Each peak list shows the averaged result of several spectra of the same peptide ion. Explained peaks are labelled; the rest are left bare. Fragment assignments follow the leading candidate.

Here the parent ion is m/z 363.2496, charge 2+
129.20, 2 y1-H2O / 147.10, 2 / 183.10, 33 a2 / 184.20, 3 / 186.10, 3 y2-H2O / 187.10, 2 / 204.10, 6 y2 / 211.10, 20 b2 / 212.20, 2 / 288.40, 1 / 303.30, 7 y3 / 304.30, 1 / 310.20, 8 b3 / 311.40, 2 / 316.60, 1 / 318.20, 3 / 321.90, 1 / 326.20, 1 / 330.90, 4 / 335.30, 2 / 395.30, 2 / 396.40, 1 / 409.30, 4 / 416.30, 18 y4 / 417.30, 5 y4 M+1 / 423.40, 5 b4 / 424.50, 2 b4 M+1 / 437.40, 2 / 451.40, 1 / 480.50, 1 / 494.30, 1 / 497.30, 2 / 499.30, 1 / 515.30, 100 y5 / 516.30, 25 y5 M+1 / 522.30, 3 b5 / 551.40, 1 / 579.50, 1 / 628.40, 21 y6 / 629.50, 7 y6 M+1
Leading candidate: PIVLVGK
Estimated confidence: confident, 99%
Mods: none
Chemical formula: C35H64N8O8
Intensity explained: 86%
Source protein: Cytosol aminopeptidase (pepA, P68767)
Protein positions: 264-270
Species: Escherichia coli
Stretches of unproven order: G6-K7

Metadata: Taxonomy: Escherichia coli. Fragmentation used: CID. Fragment masses are of low resolution, good to about 0.5 m/z.